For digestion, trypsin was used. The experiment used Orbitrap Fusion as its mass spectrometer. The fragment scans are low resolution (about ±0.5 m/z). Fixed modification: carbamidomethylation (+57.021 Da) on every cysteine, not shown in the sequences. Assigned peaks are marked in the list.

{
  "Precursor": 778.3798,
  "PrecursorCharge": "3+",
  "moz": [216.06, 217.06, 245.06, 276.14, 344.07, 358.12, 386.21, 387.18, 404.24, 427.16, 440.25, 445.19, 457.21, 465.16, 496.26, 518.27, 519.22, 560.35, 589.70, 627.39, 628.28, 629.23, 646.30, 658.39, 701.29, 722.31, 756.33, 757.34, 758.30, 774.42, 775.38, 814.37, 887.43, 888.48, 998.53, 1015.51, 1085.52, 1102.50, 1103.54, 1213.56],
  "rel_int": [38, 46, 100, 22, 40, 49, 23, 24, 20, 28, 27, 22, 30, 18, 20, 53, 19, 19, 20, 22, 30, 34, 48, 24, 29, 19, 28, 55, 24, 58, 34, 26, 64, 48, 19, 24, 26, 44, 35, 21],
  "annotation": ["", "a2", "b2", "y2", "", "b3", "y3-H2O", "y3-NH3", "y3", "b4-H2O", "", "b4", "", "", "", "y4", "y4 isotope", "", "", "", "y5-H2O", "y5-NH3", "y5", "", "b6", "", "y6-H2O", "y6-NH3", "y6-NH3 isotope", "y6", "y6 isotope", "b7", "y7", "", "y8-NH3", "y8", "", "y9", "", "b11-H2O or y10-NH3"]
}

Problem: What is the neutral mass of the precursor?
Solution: Evaluating 3 × (m/z − 1.00728) gives 2332.118 Da.

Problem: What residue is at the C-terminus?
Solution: Lysine (K).

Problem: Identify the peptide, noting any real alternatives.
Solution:
1. DEISQQLTSTQSQLQQNQEK (99%)

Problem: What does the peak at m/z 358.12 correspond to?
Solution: The ion at m/z 358.12 is b3, corresponding to the first 3 residues (DEI), charge 1+.